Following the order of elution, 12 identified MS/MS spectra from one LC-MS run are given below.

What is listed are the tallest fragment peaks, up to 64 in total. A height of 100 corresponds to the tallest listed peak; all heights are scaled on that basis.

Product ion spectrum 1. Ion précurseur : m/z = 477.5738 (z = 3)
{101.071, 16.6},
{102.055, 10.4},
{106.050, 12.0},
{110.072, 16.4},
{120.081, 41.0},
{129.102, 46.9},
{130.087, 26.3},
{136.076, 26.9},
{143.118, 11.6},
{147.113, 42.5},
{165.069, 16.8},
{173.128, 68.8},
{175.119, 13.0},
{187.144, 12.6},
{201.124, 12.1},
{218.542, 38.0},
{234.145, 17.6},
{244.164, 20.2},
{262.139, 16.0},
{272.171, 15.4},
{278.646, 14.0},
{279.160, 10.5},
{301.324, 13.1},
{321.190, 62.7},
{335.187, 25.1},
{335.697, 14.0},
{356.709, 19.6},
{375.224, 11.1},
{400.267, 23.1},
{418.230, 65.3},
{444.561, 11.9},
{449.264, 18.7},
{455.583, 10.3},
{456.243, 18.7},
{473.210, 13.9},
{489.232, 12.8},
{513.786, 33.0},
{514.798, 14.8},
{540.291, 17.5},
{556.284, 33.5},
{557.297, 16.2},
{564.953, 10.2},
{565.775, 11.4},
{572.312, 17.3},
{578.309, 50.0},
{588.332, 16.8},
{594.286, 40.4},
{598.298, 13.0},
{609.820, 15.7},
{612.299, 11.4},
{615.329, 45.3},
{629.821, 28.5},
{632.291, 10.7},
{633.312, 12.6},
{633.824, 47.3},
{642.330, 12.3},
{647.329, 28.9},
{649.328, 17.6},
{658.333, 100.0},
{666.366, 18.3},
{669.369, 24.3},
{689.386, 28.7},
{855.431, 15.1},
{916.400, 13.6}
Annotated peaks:
* 101.071 = imm(Q)
* 102.055 = imm(E)
* 175.119 = y1
* 279.160 = y4++
* 335.697 = y5++
* 449.264 = y7++
* 513.786 = y8++
* 540.291 = y4-NH3
* 578.309 = y9++
* 633.824 = y10-NH3++
* 642.330 = y10++
Putative peptide: M(+15.99)QEENIIPRER
Estimated confidence: 90%
Runners-up: none found
Chemical formula: C58H99N19O21S; Theoretical neutral mass: 1429.6984 Da; Bond coverage: 7 of 10; Protein's organism: Mus musculus

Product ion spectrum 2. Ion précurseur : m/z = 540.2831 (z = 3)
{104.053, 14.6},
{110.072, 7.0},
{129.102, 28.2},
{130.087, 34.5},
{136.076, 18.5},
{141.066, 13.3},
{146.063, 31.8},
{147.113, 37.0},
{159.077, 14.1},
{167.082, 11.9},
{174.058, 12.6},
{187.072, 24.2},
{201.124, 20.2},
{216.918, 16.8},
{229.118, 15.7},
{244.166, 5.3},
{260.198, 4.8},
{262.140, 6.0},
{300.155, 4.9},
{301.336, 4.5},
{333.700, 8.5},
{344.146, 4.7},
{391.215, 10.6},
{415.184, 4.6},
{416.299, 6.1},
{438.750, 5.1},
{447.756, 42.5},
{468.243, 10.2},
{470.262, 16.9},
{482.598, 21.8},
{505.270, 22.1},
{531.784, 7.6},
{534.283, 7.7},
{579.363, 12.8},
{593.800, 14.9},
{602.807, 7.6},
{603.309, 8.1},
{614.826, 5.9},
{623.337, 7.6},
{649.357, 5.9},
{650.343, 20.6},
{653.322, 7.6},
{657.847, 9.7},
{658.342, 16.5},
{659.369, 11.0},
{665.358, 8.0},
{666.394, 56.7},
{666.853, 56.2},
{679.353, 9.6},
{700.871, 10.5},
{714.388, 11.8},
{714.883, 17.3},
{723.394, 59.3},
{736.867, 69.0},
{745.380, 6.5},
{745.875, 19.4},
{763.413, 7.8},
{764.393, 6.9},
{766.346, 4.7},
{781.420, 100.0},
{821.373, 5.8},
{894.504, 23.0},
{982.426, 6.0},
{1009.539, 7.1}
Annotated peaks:
* 104.053 = imm(M)
* 129.102 = y1-H2O
* 130.087 = y1-NH3
* 146.063 = a1
* 147.113 = y1
* 174.058 = b1
* 262.140 = y2
* 300.155 = b5-H2O++
* 482.598 = y14+++
* 534.283 = parent-H2O+++
* 614.826 = y12-NH3++
* 623.337 = y12++
* 657.847 = y13-H2O++
* 658.342 = y13-NH3++
* 666.853 = y13++
* 679.353 = b13++
* 714.388 = y7-H2O
* 714.883 = y14-NH3++
* 723.394 = y14++
* 736.867 = b14++
Putative peptide: (+42.01)-MLSSRAQAARTAADK
Estimated confidence: 90%
Runners-up: none found
Chemical formula: C65H115N23O23S; Theoretical neutral mass: 1617.8257 Da; Bond coverage: 5 of 14; Protein's organism: Mus musculus
Apparently also in the isolation window: ADIDSYRIK/2 at m/z 540.79, with b2 187.072, y2 260.198, b4 415.184, y3 416.299, y4 579.363, y5 666.394, y6 781.420, y7 894.504

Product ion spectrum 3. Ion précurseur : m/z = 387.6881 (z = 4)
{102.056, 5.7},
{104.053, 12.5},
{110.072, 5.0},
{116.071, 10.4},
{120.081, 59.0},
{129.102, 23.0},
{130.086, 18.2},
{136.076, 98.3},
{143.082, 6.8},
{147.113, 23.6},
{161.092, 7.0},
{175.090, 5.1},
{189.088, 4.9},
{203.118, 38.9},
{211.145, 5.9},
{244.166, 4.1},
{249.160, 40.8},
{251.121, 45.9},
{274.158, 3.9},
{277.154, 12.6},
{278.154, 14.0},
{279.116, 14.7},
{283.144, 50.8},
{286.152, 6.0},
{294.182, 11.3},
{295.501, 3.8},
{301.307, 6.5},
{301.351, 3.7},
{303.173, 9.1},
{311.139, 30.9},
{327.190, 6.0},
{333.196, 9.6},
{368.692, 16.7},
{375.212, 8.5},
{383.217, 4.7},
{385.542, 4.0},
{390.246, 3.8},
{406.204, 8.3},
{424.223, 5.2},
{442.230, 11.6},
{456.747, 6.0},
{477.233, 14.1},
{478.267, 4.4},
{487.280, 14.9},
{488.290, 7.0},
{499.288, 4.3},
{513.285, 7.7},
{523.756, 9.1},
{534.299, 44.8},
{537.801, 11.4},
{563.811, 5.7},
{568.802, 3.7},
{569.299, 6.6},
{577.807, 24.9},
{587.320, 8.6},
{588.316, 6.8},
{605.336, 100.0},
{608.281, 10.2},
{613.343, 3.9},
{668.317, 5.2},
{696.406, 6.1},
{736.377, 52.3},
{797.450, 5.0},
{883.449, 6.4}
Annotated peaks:
* 102.056 = imm(E)
* 110.072 = imm(H)
* 120.081 = imm(F)
* 129.102 = y1-H2O
* 130.086 = y1-NH3
* 147.113 = y1
* 277.154 = y4++
* 477.233 = y8++
* 668.317 = y5
Putative peptide: QEHSISPTDFCRK
Estimated confidence: 90%
Runners-up: none found
Chemical formula: C65H102N20O22S; Theoretical neutral mass: 1546.7198 Da; Bond coverage: 4 of 12; Protein's organism: Mus musculus

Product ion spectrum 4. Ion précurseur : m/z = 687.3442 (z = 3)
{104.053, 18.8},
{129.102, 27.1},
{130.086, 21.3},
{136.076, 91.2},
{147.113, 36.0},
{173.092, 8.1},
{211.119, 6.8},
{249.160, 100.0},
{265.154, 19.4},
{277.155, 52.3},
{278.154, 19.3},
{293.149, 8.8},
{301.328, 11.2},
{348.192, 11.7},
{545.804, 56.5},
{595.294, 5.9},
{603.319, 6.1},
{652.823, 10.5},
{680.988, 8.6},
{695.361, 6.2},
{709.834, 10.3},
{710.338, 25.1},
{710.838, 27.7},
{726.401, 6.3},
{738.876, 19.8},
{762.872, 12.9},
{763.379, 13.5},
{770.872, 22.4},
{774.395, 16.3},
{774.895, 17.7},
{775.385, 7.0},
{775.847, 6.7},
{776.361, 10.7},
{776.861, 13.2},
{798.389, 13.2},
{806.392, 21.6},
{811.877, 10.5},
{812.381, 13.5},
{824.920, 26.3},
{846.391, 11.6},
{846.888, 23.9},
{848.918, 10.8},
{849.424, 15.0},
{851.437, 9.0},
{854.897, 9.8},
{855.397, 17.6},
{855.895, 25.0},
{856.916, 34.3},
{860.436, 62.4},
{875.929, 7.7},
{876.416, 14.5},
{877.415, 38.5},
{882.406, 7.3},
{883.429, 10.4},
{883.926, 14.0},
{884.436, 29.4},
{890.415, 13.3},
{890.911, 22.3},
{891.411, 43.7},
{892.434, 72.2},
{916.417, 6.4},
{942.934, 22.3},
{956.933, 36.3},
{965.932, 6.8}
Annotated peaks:
* 104.053 = imm(M)
* 136.076 = imm(Y)
* 249.160 = a2
* 277.155 = b2
* 348.192 = b3
* 545.804 = y9++
* 595.294 = y16+++
* 603.319 = y10++
* 726.401 = y6
* 738.876 = y13-CH4SO++
* 770.872 = y13++
* 774.395 = y14-CH4SO++
* 774.895 = y14-CH4SO++ M+1
* 806.392 = y14++
* 824.920 = y15-CH4SO++
* 855.397 = b8
* 856.916 = y15++
* 860.436 = y16-CH4SO++
* 883.429 = y16-H2O++
* 883.926 = y16-NH3++
* 892.434 = y16++
Putative peptide: YLATASTM(+15.99)DHARHGFLPR
Estimated confidence: 90%
Runners-up: none found
Chemical formula: C90H138N28O26S; Theoretical neutral mass: 2059.0058 Da; Bond coverage: 7 of 17; Protein's organism: Mus musculus

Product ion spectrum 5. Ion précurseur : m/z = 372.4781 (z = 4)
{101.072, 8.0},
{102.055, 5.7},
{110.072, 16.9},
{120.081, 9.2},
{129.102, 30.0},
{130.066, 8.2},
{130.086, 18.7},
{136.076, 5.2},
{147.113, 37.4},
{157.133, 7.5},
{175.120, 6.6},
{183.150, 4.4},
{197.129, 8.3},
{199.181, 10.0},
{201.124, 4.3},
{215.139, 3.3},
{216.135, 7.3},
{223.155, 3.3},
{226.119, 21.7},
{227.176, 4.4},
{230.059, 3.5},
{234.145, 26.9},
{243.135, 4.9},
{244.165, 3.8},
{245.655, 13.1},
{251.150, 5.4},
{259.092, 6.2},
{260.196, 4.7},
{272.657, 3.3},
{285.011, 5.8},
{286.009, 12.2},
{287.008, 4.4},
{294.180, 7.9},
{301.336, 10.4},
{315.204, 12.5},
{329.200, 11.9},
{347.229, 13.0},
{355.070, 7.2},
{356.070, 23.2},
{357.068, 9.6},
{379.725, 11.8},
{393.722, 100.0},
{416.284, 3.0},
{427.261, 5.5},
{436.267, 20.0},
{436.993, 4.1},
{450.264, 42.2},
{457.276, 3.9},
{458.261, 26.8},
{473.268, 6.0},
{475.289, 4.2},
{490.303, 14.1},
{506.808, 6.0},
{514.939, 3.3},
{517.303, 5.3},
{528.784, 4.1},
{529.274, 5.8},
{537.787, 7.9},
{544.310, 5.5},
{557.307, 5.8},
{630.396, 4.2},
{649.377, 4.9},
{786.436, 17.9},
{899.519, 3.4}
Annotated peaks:
* 101.072 = imm(Q)
* 102.055 = imm(E)
* 110.072 = imm(H)
* 129.102 = y1-H2O
* 130.086 = y1-NH3
* 147.113 = y1
* 199.181 = internal-IL-CO
* 201.124 = internal-LS
* 215.139 = internal-LE-CO
* 216.135 = y2-H2O
* 223.155 = a2
* 227.176 = internal-IL
* 234.145 = y2
* 243.135 = internal-LE
* 251.150 = b2
* 272.657 = b4++
* 329.200 = b5++
* 347.229 = y3
* 393.722 = b6++
* 450.264 = b7++
* 457.276 = y4-H2O
* 458.261 = y4-NH3
* 475.289 = y4
* 506.808 = b8++
* 544.310 = b4
* 786.436 = b6
* 899.519 = b7
Putative peptide: HLRHLEILQLSK
Estimated confidence: 99%
Runners-up: none found
Chemical formula: C67H115N21O17; Theoretical neutral mass: 1485.8780 Da; Bond coverage: 9 of 11; Protein's organism: Mus musculus

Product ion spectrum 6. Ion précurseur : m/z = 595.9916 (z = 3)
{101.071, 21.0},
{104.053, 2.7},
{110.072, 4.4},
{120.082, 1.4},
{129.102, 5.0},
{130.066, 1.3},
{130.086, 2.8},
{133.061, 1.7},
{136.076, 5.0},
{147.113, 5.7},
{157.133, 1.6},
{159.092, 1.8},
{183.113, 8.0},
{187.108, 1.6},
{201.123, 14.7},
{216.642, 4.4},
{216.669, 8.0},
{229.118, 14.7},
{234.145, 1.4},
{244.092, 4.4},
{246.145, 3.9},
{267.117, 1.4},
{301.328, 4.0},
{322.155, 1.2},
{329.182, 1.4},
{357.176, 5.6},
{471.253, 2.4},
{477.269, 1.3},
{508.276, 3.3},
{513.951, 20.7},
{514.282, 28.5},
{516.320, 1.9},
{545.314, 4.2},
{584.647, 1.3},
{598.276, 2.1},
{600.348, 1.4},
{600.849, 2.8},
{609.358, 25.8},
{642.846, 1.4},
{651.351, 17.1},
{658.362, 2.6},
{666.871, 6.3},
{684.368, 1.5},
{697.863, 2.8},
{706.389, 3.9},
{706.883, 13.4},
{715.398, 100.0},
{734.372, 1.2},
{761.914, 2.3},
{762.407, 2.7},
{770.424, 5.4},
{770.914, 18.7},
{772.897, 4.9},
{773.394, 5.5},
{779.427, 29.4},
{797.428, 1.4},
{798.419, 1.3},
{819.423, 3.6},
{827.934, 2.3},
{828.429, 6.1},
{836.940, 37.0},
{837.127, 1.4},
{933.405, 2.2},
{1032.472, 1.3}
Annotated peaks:
* 101.071 = imm(Q)
* 129.102 = y1-H2O
* 130.086 = y1-NH3
* 147.113 = y1
* 159.092 = y3-H2O++
* 201.123 = a2
* 229.118 = b2
* 234.145 = y2
* 244.092 = internal-DQ
* 329.182 = a3
* 357.176 = b3
* 477.269 = y12+++
* 516.320 = y9++
* 600.348 = y10-H2O++
* 600.849 = y10-NH3++
* 609.358 = y10++
* 658.362 = y11-NH3++
* 666.871 = y11++
* 706.389 = y12-H2O++
* 706.883 = y12-NH3++
* 715.398 = y12++
* 770.424 = y13-H2O++
* 770.914 = y13-NH3++
* 779.427 = y13++
* 827.934 = y14-H2O++
* 828.429 = y14-NH3++
* 836.940 = y14++
Putative peptide: LDQPDWTGRLRITSK
Estimated confidence: 99%
Runners-up: none found
Chemical formula: C78H128N24O24; Theoretical neutral mass: 1784.9533 Da; Bond coverage: 8 of 14; Protein's organism: Mus musculus

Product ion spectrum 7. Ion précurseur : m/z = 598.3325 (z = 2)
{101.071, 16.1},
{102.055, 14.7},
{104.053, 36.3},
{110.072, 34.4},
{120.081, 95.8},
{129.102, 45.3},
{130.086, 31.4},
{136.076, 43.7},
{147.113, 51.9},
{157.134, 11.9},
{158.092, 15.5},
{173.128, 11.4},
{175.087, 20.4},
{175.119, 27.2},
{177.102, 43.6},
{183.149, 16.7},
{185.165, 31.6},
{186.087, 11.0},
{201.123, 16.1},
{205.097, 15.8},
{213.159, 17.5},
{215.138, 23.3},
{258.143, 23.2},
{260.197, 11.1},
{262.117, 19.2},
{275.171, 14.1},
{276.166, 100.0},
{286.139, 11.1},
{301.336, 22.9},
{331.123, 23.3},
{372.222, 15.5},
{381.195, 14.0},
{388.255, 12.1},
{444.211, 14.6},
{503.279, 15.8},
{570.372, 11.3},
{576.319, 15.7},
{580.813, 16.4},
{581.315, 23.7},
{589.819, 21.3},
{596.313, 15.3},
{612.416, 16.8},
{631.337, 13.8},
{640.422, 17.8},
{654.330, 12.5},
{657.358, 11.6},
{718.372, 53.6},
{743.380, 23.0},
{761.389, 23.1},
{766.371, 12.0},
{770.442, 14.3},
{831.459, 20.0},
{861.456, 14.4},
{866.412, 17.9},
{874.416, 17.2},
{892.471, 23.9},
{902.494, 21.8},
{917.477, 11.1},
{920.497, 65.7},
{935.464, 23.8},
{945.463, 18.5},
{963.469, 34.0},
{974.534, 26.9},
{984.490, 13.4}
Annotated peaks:
* 102.055 = imm(E)
* 120.081 = imm(F)
* 158.092 = y1-NH3
* 175.119 = y1
* 177.102 = a2
* 205.097 = b2
* 262.117 = b3
* 276.166 = y2
* 589.819 = parent-NH3++
* 902.494 = b8-H2O
* 920.497 = b8
* 974.534 = y8-NH3
Putative peptide: GFGFIRLETR
Estimated confidence: 90%
Runners-up: none found
Chemical formula: C55H86N16O14; Theoretical neutral mass: 1194.6509 Da; Bond coverage: 4 of 9; Protein's organism: Mus musculus

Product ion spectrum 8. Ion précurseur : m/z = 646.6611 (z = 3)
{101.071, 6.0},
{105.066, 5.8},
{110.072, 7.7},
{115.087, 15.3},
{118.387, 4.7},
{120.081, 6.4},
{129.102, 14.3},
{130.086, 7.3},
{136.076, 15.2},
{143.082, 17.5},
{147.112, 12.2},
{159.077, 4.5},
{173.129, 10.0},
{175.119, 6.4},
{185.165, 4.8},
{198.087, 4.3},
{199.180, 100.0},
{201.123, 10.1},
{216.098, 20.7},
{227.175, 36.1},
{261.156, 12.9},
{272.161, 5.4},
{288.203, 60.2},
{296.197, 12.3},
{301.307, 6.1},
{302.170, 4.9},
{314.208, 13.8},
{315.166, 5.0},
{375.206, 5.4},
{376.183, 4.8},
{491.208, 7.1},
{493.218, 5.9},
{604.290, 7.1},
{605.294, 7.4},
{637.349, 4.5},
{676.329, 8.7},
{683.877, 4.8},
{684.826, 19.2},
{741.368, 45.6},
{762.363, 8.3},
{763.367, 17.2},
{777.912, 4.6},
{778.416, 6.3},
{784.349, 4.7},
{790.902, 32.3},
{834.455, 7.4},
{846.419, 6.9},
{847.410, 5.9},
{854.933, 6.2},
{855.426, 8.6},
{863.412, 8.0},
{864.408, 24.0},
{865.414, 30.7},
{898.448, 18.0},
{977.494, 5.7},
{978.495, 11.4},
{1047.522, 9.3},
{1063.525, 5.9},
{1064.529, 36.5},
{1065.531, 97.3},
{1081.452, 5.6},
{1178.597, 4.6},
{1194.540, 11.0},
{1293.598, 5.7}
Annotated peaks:
* 101.071 = imm(Q)
* 115.087 = a2
* 136.076 = imm(Y)
* 143.082 = b2
* 175.119 = y1
* 288.203 = y2
* 315.166 = internal-SQV
* 684.826 = y10++
* 741.368 = y11++
* 790.902 = y12++
* 846.419 = y13-NH3++
* 854.933 = y13++
* 898.448 = y14++
Putative peptide: AASQVLNSMWQYRDLR
Estimated confidence: 90%
Runners-up: none found
Chemical formula: C84H132N26O25S; Theoretical neutral mass: 1936.9578 Da; Bond coverage: 7 of 15; Protein's organism: Mus musculus
Apparently also in the isolation window: LISLTSALDDNK/2 at m/z 645.35, with y1 147.112, b2 227.175, y2 261.156, b3 314.208, y3 376.183, y4 491.208, y5 604.290, y7 762.363, y8 863.412, y10 1063.525

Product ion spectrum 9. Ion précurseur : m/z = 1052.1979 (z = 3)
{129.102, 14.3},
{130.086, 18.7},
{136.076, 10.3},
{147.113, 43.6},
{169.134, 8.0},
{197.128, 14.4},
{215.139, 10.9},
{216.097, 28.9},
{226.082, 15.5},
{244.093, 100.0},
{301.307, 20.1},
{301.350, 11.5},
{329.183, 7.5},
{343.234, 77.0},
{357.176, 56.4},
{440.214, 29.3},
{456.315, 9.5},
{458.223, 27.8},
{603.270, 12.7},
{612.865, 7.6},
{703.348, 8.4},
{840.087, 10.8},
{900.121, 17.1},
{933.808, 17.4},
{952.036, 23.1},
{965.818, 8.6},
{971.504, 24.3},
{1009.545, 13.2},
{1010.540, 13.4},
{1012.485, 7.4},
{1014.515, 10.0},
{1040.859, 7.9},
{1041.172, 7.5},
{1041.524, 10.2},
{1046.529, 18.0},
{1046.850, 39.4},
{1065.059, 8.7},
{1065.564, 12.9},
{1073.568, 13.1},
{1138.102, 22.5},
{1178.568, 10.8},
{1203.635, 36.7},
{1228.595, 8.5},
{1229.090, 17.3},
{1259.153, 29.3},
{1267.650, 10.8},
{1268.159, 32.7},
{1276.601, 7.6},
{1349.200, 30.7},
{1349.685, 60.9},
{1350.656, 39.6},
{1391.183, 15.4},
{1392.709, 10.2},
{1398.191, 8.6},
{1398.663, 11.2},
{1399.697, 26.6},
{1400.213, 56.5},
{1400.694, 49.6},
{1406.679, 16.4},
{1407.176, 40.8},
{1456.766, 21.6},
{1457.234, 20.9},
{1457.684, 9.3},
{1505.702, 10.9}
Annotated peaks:
* 129.102 = y1-H2O
* 130.086 = y1-NH3
* 136.076 = imm(Y)
* 147.113 = y1
* 169.134 = internal-PV-CO
* 197.128 = internal-PV
* 215.139 = internal-LT
* 216.097 = a2
* 226.082 = b2-H2O
* 244.093 = b2
* 329.183 = a3
* 343.234 = y3
* 357.176 = b3
* 440.214 = b4-H2O
* 456.315 = y4
* 458.223 = b4
* 603.270 = b5-H2O
* 612.865 = y10++
* 952.036 = y16++
* 1009.545 = y17++
* 1046.529 = parent-NH3+++
* 1065.059 = y18-NH3++
* 1065.564 = y18-NH3++ M+1
* 1073.568 = y18++
* 1138.102 = y19++
* 1203.635 = y20++
* 1229.090 = b20++
* 1259.153 = y21-NH3++
* 1267.650 = y21++
* 1349.200 = y22++
* 1391.183 = y23-NH3++
* 1398.191 = b23-NH3++
* 1399.697 = y23++
* 1406.679 = b23++
* 1407.176 = b23++ M+1
Putative peptide: NELTYQMEQDHNLQSVLQERELLPVK
Estimated confidence: 99%
Runners-up: none found
Chemical formula: C136H220N38O46S; Theoretical neutral mass: 3153.5765 Da; Bond coverage: 14 of 25; Protein's organism: Mus musculus

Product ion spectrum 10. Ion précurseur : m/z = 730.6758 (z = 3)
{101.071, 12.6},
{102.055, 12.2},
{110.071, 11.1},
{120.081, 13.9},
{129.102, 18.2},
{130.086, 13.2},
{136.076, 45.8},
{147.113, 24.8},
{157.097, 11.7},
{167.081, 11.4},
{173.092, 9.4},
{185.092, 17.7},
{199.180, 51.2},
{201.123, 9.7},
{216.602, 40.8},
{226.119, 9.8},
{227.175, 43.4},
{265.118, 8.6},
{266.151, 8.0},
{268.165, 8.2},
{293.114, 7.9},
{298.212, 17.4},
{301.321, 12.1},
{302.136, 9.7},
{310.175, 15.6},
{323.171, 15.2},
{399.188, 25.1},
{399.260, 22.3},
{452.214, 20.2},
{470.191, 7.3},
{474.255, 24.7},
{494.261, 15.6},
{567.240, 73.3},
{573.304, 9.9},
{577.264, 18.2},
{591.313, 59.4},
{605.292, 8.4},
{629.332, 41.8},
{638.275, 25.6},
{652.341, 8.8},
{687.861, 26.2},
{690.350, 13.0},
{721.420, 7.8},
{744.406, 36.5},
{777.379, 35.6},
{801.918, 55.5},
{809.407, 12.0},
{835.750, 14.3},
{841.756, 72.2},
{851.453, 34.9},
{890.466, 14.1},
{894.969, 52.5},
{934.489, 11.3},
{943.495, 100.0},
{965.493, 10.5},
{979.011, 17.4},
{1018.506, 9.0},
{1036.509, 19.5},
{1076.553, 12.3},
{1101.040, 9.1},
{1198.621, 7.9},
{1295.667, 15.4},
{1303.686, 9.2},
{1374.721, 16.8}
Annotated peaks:
* 101.071 = imm(Q)
* 102.055 = imm(E)
* 129.102 = y1-H2O
* 130.086 = y1-NH3
* 136.076 = imm(Y)
* 147.113 = y1
* 265.118 = a2
* 293.114 = b2
* 302.136 = internal-TEA
* 474.255 = y4
* 577.264 = y5
* 605.292 = b5
* 690.350 = y6
* 777.379 = y7
* 890.466 = y8
* 943.495 = y9-H2O
Putative peptide: YEQAIQCYTEAISLCPTEK
Estimated confidence: 90%
Runners-up: none found
Chemical formula: C95H148N22O33S2; Theoretical neutral mass: 2189.0021 Da; Bond coverage: 8 of 18
Apparently also in the isolation window: ILATPPQEDAPSVDIANIRMPTPPSYK/4 at m/z 731.13, with b2 227.175, b3 298.212, y2 310.175, b4 399.260, y4 494.261, y5 591.313, b7 721.420, b9 965.493, y9 1076.553, y11 1303.686, y12 1374.721

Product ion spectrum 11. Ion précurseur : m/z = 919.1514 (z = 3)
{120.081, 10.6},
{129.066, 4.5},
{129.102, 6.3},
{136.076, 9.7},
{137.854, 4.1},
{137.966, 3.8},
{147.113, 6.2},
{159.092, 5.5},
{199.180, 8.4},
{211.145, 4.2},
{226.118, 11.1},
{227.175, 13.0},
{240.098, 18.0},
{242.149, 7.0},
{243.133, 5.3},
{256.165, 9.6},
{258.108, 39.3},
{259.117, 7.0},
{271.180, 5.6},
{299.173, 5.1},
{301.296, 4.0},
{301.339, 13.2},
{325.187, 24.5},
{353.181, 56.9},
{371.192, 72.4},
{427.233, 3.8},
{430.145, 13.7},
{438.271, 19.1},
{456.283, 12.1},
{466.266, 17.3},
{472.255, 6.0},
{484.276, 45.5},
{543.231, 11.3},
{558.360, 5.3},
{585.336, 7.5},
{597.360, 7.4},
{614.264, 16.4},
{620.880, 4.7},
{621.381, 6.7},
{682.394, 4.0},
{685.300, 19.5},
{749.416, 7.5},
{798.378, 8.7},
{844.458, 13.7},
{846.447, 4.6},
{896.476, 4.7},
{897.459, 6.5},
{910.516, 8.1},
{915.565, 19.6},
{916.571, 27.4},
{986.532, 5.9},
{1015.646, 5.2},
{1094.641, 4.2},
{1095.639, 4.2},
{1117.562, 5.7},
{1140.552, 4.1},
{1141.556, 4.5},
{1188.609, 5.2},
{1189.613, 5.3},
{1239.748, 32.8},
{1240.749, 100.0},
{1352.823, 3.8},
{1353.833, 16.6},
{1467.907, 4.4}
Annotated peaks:
* 129.102 = a2
* 147.113 = y1
* 256.165 = b3
* 438.271 = b5-H2O
* 456.283 = b5
* 844.458 = y8
* 986.532 = y10
* 1117.562 = y11
* 1188.609 = y12
* 1189.613 = y12 M+1
Putative peptide: GVVISEEAATAAIQGAVAMAAPVAGLMEK
Estimated confidence: 90%
Runners-up: none found
Chemical formula: C119H203N31O39S2; Theoretical neutral mass: 2754.4296 Da; Bond coverage: 7 of 28; Protein's organism: Mus musculus
Apparently also in the isolation window: EQLIIPQVPLFNILAK/2 at m/z 918.55, with b2 258.108, b3 371.192, b4 484.276, y5 558.360, b5 597.360, y8 915.565, y11 1239.748, y12 1352.823

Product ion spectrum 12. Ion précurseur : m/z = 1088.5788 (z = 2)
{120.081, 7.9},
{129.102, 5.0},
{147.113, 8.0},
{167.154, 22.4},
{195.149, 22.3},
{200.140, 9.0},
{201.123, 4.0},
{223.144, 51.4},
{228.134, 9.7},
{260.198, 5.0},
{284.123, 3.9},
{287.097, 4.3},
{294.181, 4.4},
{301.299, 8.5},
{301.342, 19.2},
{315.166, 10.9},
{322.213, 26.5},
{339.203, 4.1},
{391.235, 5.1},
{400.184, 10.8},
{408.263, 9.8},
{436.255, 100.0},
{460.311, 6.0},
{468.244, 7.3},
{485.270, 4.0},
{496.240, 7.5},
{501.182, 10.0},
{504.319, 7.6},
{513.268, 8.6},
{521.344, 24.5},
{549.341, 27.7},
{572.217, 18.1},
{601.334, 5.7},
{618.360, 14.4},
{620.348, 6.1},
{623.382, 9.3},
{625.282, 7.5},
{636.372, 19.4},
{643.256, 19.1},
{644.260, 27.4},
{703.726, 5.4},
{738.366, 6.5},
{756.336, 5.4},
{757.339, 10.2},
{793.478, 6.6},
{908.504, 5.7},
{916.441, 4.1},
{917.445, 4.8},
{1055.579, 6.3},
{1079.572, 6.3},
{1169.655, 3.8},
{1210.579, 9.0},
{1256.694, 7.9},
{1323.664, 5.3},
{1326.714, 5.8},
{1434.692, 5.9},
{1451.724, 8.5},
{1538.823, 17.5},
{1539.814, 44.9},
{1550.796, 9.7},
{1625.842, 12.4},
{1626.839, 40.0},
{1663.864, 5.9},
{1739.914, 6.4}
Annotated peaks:
* 120.081 = imm(F)
* 129.102 = y1-H2O
* 147.113 = y1
* 201.123 = a2
* 294.181 = y2
* 400.184 = b4
* 485.270 = a5
* 496.240 = b5-NH3
* 513.268 = b5
* 625.282 = y5
* 738.366 = y6
* 1079.572 = parent-H2O++
* 1210.579 = y10
* 1323.664 = y11
* 1434.692 = y12-NH3
* 1451.724 = y12
* 1550.796 = y13
* 1663.864 = y14
Putative peptide: IDGNLLVQLTEEILSEDFK
Estimated confidence: 90%
Runners-up: none found
Chemical formula: C97H158N22O34; Theoretical neutral mass: 2175.1311 Da; Bond coverage: 10 of 18; Protein's organism: Mus musculus

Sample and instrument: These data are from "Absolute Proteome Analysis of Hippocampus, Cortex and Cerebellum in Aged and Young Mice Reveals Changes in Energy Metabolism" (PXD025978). Sample source (organism): Mus musculus. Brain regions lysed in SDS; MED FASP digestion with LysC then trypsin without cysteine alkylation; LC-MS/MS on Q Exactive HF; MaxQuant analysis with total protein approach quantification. Sample conditions: strain: C57BL/10J; extract: SDS lysate, MED FASP LysC and trypsin digest. The protein sample was treated with trypsin for digestion. The instrument in this experiment was Q Exactive HF; ions were fragmented by HCD.